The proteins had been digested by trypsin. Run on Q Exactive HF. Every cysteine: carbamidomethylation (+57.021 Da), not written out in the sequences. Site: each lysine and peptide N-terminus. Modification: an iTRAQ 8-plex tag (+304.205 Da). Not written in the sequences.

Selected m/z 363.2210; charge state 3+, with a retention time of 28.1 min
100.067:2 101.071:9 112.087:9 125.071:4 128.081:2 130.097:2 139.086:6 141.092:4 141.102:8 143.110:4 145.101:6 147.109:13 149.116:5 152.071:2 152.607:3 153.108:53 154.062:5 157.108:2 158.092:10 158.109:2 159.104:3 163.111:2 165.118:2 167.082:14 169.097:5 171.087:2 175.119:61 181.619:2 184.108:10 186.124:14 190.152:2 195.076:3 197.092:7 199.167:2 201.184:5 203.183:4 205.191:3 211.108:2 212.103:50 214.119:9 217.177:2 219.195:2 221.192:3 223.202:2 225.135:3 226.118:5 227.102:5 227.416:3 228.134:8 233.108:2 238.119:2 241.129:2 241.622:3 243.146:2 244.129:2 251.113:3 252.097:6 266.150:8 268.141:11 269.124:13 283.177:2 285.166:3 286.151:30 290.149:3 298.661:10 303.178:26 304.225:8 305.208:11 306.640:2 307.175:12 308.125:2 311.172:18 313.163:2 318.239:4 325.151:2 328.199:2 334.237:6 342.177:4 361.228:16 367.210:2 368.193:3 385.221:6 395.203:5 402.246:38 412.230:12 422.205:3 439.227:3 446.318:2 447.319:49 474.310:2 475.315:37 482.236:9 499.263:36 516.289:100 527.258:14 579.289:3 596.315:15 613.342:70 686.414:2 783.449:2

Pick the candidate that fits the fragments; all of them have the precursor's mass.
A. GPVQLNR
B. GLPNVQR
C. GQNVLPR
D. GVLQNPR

B, namely GLPNVQR.

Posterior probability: 0.98
Peaks accounted for:
m/z 175.119: y1
m/z 303.178: y2
m/z 402.246: y3
m/z 516.289: y4
m/z 613.342: y5
m/z 307.175: y5++
m/z 475.315: b2
m/z 686.414: b4
m/z 157.108: y1-H2O
m/z 158.092: y1-NH3
m/z 285.166: y2-H2O
m/z 286.151: y2-NH3
m/z 385.221: y3-NH3
m/z 499.263: y4-NH3
m/z 596.315: y5-NH3
m/z 298.661: y5-NH3++
m/z 334.237: a1
m/z 447.319: a2
m/z 184.108: internal-PN-CO
m/z 186.124: internal-NV-CO
m/z 212.103: internal-PN
m/z 214.119: internal-NV
m/z 228.134: internal-VQ
m/z 311.172: internal-PNV
m/z 342.177: internal-NVQ
m/z 439.227: internal-PNVQ
m/z 101.071: immonium Q
m/z 112.087: immonium R-NH3